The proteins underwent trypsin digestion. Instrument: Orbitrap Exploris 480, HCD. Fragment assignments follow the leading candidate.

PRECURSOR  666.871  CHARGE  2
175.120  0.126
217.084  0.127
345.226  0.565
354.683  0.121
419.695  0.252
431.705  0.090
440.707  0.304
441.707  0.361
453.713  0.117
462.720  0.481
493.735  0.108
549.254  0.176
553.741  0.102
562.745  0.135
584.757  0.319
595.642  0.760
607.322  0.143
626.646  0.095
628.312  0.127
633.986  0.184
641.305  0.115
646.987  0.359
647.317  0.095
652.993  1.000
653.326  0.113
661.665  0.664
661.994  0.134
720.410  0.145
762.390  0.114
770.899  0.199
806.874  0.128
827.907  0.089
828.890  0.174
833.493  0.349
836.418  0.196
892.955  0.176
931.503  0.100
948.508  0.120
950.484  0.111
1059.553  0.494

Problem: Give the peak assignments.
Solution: 175.120 (y(1) +R), 345.226 (y(3) +LG), 607.322 (y(5) +FD), 720.410 (y(6) +I), 833.493 (y(7) +L), 931.503 (y(8)-NH3), 1059.553 (y(9)-H2O)

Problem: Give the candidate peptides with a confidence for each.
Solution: VREDLIFDLGR
Certainty: 99%